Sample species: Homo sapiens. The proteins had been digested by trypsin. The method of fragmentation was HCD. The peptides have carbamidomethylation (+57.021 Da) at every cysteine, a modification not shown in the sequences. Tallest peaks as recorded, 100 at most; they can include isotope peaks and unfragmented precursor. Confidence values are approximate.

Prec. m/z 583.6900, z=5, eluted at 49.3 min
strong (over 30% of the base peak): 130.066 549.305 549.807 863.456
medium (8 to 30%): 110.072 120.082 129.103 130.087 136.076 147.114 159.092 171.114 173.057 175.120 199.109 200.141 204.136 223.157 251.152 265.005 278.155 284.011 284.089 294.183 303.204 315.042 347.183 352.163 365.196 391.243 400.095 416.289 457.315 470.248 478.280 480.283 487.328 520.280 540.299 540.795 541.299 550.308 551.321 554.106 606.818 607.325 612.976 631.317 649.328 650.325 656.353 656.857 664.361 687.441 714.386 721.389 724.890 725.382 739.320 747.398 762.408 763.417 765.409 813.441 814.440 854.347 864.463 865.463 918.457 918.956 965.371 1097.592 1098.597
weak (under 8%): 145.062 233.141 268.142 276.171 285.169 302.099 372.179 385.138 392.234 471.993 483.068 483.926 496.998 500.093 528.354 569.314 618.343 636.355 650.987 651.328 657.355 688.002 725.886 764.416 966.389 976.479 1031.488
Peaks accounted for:
* 175.120 = y1 +R
* 276.171 = y2 +T
* 470.248 = y4 +GH
* 569.314 = y5 +V
* 813.441 = y7 +PF
* 1097.592 = y9 +QR
* 549.305 = y9^2
* 606.818 = y10^2 +D
* 656.353 = y11^2 +V
* 724.890 = y12^2 +H
* 918.457 = y16^2
* 650.987 = y17^3 +D
* 365.196 = b3 +NIH
* 478.280 = b4 +L
* 664.361 = b5 +W
* 765.409 = b6 +T
* 540.299 = y9-H2O^2
* 347.183 = b3-H2O
* 747.398 = b6-H2O
* 200.141 = a2
* 352.163 = int. HVD
* 110.072 = Imm-H
* 120.082 = Imm-F
* 159.092 = Imm-W
* 549.807 = y9^2 M+1
* 550.308 = y9^2 M+2
* 607.325 = y10^2 M+1
* 656.857 = y11^2 M+1
* 657.355 = y11^2 M+2
* 814.440 = y7 M+1
* 918.956 = y16^2 M+1
* 1098.597 = y9 M+1
Best match: NIHLWTPTDGGSWHVDQRPFVGHTR isolated at M+1
Confidence: fairly high
Not ruled out: -
Modified residues: none
Molecular formula: C131H189N41O36
Matched intensity: 41%
Cleavages seen: 15 of 24
Protein: Glutamate-rich WD repeat-containing protein 1 (GRWD1, Q9BQ67)
Position in protein: 238-262
Neutral mass: 2913.414 Da (M+1 peak)